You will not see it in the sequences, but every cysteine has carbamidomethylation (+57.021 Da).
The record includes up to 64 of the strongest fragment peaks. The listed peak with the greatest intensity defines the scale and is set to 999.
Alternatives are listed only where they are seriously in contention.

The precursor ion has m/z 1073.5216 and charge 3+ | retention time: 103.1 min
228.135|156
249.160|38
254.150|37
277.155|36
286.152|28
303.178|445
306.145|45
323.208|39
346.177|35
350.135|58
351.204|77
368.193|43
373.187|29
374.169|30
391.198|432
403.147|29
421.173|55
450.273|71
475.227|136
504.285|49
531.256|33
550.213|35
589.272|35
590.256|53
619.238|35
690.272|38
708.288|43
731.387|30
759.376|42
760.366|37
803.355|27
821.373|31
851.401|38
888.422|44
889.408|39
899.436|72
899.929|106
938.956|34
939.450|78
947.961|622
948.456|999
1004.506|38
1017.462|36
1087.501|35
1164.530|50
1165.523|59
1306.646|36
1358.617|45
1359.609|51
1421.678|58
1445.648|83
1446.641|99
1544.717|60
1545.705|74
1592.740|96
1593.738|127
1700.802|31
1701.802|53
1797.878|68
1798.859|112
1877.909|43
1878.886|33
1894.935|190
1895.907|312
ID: NLYLSAEDYAALPPGVVSGHFEEAVNGDQR - 0.99
Mods: none | Matched intensity: 76% | Cleavages seen: 17 of 29 | Residues the ladder does not order: N1-L2, S5-A11, G15-V16, G19-H20, A24-V25, G27-D28, Q29-R30
Ions assigned:
228.135|156 "b2"
249.160|38 "internal-LY-CO"
254.150|37 "internal-PGV"
277.155|36 "internal-LY"
286.152|28 "y2-NH3"
303.178|445 "y2"
306.145|45 "internal-YAA"
323.208|39 "n/a"
346.177|35 "n/a"
350.135|58 "internal-DYA"
351.204|77 "internal-PPGV"
368.193|43 "n/a"
373.187|29 "b3-H2O"
374.169|30 "b3-NH3"
391.198|432 "b3"
403.147|29 "internal-SAED"
421.173|55 "internal-DYAA"
450.273|71 "internal-PPGVV"
475.227|136 "y4"
504.285|49 "b4"
531.256|33 "n/a"
550.213|35 "n/a"
589.272|35 "y5"
590.256|53 "n/a"
619.238|35 "n/a"
690.272|38 "n/a"
708.288|43 "n/a"
731.387|30 "n/a"
759.376|42 "y7"
760.366|37 "n/a"
803.355|27 "n/a"
821.373|31 "n/a"
851.401|38 "n/a"
888.422|44 "y8"
889.408|39 "b8-NH3"
899.436|72 "y17 2+"
899.929|106 "n/a"
938.956|34 "y18-H2O 2+"
939.450|78 "y18-NH3 2+"
947.961|622 "y18 2+"
948.456|999 "y18 2+ iso1"
1004.506|38 "y19 2+"
1017.462|36 "y9"
1087.501|35 "n/a"
1164.530|50 "y10"
1165.523|59 "n/a"
1306.646|36 "b12-H2O"
1358.617|45 "y12"
1359.609|51 "y12 iso1"
1421.678|58 "b13"
1445.648|83 "y13"
1446.641|99 "y13 iso1"
1544.717|60 "y14"
1545.705|74 "n/a"
1592.740|96 "n/a"
1593.738|127 "n/a"
1700.802|31 "y16"
1701.802|53 "y16 iso1"
1797.878|68 "y17"
1798.859|112 "n/a"
1877.909|43 "y18-NH3"
1878.886|33 "n/a"
1894.935|190 "y18"
1895.907|312 "n/a"

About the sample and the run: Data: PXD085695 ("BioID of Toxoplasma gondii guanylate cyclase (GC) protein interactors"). The sample derives from Toxoplasma gondii RH. Recorded for this sample: strain: RH; material: tachyzoites (purified from human foreskin fibroblasts); treatment: biotin 160 µM; time: 18 h; medium: D10 medium on human foreskin fibroblasts; extract: streptavidin pull-down of biotinylated proteins, on-bead trypsin digest. Protein cleavage by trypsin. Instrument = Q Exactive.